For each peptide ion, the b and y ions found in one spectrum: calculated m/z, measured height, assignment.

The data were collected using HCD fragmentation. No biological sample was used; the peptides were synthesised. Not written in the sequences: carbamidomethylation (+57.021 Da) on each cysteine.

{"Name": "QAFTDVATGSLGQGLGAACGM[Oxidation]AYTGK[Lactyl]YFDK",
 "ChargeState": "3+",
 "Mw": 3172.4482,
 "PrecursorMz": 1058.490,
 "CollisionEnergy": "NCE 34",
 "ions": [[147.11,19,"y1"],[200.10,100,"b2"],[205.11,8,"y3^2"],[262.14,16,"y2"],[347.17,6,"b3"],[409.21,13,"y3"],[572.27,10,"y4"],[662.31,11,"b6"],[772.39,8,"y5"],[829.41,31,"y6"],[930.46,36,"y7"],[1093.52,37,"y8"],[1148.56,22,"b12"],[1164.56,39,"y9"]]}

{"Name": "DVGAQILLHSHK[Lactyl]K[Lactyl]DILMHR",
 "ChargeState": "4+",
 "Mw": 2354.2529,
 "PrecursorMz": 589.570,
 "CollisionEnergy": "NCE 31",
 "ions": [[156.59,8,"y2^2"],[175.12,74,"y1"],[215.10,92,"b2"],[272.12,21,"b3"],[278.65,1,"y4^2"],[312.18,27,"y2"],[335.20,9,"y5^2"],[343.16,8,"b4"],[391.21,2,"b11^3"],[443.22,46,"y3"],[471.22,6,"b5"],[492.77,7,"y7^2"],[515.94,12,"y11^3"],[553.63,8,"y12^3"],[556.30,36,"y4"],[591.33,20,"y13^3"],[629.02,21,"y14^3"],[661.36,17,"y9^2"],[669.39,36,"y5"],[671.71,24,"y15^3"],[686.37,3,"b12^2"],[704.87,49,"y10^2"],[714.39,100,"y17^3"],[773.40,78,"y11^2"],[784.41,40,"y6"],[786.43,16,"b13^2"],[829.94,81,"y12^2"],[843.94,1,"b14^2"],[886.49,83,"y13^2"],[943.03,72,"y14^2"],[984.53,41,"y7"],[1007.06,1,"y15^2"],[1022.55,1,"b17^2"],[1034.56,1,"b10"],[1184.65,15,"y8"],[1321.70,2,"y9"],[1408.74,11,"y10"]]}

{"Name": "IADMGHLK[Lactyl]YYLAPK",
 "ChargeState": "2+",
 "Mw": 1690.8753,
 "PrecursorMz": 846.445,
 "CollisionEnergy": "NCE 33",
 "ions": [[147.11,17,"y1"],[185.13,5,"b2"],[244.17,100,"y2"],[300.16,16,"b3"],[315.20,21,"y3"],[428.29,4,"y4"],[431.20,1,"b4"],[469.74,2,"b8^2"],[488.22,1,"b5"],[551.27,4,"b9^2"],[591.35,5,"y5"],[602.84,8,"y9^2"],[625.28,24,"b6"],[631.35,4,"y10^2"],[632.81,1,"b10^2"],[689.35,1,"b11^2"],[696.87,7,"y11^2"],[738.36,18,"b7"],[754.41,5,"y6"],[789.90,5,"y13^2"],[938.48,29,"b8"],[954.53,10,"y7"],[1067.61,10,"y8"],[1101.54,29,"b9"],[1204.67,4,"y9"],[1261.69,6,"y10"],[1264.60,31,"b10"],[1377.69,14,"b11"],[1392.73,2,"y11"],[1448.72,14,"b12"],[1507.76,3,"y12"],[1578.80,1,"y13"]]}

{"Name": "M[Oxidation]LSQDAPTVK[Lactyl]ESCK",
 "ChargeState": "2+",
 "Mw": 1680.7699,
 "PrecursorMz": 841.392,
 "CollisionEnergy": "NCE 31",
 "ions": [[147.11,19,"y1"],[261.13,100,"b2"],[348.16,28,"b3"],[523.22,9,"y4"],[580.29,6,"b10^2"],[591.24,12,"b5"],[662.28,3,"b6"],[860.38,9,"b8"],[959.45,4,"b9"]]}

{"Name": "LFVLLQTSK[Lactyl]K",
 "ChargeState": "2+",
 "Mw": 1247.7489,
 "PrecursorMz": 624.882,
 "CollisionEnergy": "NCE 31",
 "ions": [[147.11,19,"y1"],[261.16,100,"b2"],[347.23,11,"y2"],[360.23,34,"b3"],[388.73,2,"y6^2"],[434.26,13,"y3"],[445.27,2,"y7^2"],[473.31,6,"b4"],[494.81,1,"y8^2"],[535.31,21,"y4"],[586.40,2,"b5"],[663.37,21,"y5"],[776.45,58,"y6"],[815.50,2,"b7"],[889.54,48,"y7"],[988.60,32,"y8"],[1135.67,10,"y9"]]}

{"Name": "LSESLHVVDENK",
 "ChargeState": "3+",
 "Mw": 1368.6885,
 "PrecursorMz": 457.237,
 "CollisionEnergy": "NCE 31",
 "ions": [[131.08,3,"y2^2"],[147.11,46,"y1"],[201.12,28,"b2"],[261.16,34,"y2"],[334.17,7,"b6^2"],[390.20,12,"y3"],[420.71,31,"y7^2"],[433.24,6,"b8^2"],[505.23,14,"y4"],[520.77,23,"y9^2"],[585.29,22,"y10^2"],[604.29,27,"y5"],[612.30,1,"b11^2"],[628.81,100,"y11^2"],[667.34,4,"b6"],[703.36,31,"y6"],[840.42,14,"y7"],[953.51,3,"y8"],[1040.54,5,"y9"]]}

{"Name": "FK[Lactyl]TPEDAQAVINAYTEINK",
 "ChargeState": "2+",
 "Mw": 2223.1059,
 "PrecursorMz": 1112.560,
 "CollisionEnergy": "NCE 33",
 "ions": [[147.11,14,"y1"],[261.16,42,"y2"],[348.19,100,"b2"],[374.24,17,"y3"],[449.24,87,"b3"],[503.28,17,"y4"],[604.33,25,"y5"],[767.39,24,"y6"],[838.43,22,"y7"],[952.47,36,"y8"],[1065.56,42,"y9"],[1164.63,23,"y10"],[1235.66,24,"y11"],[1363.72,9,"y12"],[1775.88,21,"y16"]]}

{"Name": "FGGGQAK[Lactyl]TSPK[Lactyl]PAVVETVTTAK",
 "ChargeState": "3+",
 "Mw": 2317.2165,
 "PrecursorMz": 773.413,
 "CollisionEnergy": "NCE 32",
 "ions": [[147.11,22,"y1"],[205.10,6,"b2"],[218.15,15,"y2"],[319.20,20,"y3"],[375.21,13,"y7^2"],[420.25,10,"y4"],[424.74,8,"y8^2"],[447.20,22,"b5"],[518.24,14,"b6"],[519.31,4,"y5"],[620.36,25,"y6"],[686.35,18,"b13^2"],[718.35,18,"b7"],[749.40,34,"y7"],[750.42,2,"y14^2"],[848.47,51,"y8"],[906.43,14,"b9"],[947.54,34,"y9"],[1018.58,11,"y10"],[1115.63,100,"y11"],[1203.60,16,"b11"],[1371.69,2,"b13"]]}

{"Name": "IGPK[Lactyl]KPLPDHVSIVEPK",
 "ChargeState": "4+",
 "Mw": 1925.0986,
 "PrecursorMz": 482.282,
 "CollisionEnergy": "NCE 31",
 "ions": [[147.11,11,"y1"],[171.11,21,"b2"],[187.11,1,"y3^2"],[236.64,1,"y4^2"],[244.17,100,"y2"],[268.17,1,"b3"],[298.69,1,"b5^2"],[373.21,6,"y3"],[374.20,1,"y10^3"],[385.89,5,"b10^3"],[403.76,1,"b7^2"],[418.91,1,"b11^3"],[444.25,4,"y12^3"],[447.92,2,"b12^3"],[454.76,10,"y8^2"],[468.28,8,"b4"],[472.28,12,"y4"],[485.62,1,"b13^3"],[486.95,1,"y13^3"],[509.80,5,"b9^2"],[512.28,3,"y9^2"],[553.65,1,"y14^3"],[560.80,42,"y10^2"],[578.33,13,"b10^2"],[585.36,7,"y5"],[586.00,24,"y15^3"],[594.00,1,"b16^3"],[596.38,2,"b5"],[605.01,49,"y16^3"],[617.35,6,"y11^2"],[627.86,5,"b11^2"],[665.87,10,"y12^2"],[671.38,13,"b12^2"],[672.39,48,"y6"],[693.43,5,"b6"],[727.92,3,"b13^2"],[729.92,10,"y13^2"],[771.46,8,"y7"],[777.46,3,"b14^2"],[806.51,1,"b7"],[829.98,3,"y14^2"],[890.50,1,"b16^2"],[908.52,5,"y8"],[1018.59,1,"b9"],[1023.55,2,"y9"],[1120.60,5,"y10"],[1155.65,1,"b10"],[1330.74,1,"y12"]]}

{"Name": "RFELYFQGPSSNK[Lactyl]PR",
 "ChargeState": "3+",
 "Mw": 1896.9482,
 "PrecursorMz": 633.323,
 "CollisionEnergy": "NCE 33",
 "ions": [[175.12,11,"y1"],[217.11,1,"b3^2"],[272.17,25,"y2"],[304.18,2,"b2"],[428.72,1,"b6^2"],[429.23,28,"y7^2"],[433.22,13,"b3"],[457.74,5,"y8^2"],[472.29,10,"y3"],[521.26,5,"b8^2"],[521.77,4,"y9^2"],[546.30,35,"b4"],[586.33,17,"y4"],[595.30,1,"y10^2"],[673.36,29,"y5"],[709.37,100,"b5"],[760.39,48,"y6"],[856.44,41,"b6"],[857.45,82,"y7"],[914.47,89,"y8"],[984.49,22,"b7"],[1041.52,22,"b8"],[1042.53,24,"y9"],[1189.60,2,"y10"],[1426.68,1,"b12"]]}

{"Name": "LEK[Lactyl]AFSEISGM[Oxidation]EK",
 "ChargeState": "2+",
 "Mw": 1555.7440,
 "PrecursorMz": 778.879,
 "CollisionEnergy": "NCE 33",
 "ions": [[147.11,38,"y1"],[243.13,53,"b2"],[276.16,9,"y2"],[405.19,5,"y7^2"],[423.19,12,"y3"],[443.25,100,"b3"],[480.21,25,"y4"],[514.29,22,"b4"],[567.24,62,"y5"],[657.82,8,"y11^2"],[680.33,30,"y6"],[809.37,22,"y7"],[896.40,76,"y8"],[1043.47,97,"y9"],[1114.51,89,"y10"],[1314.62,27,"y11"]]}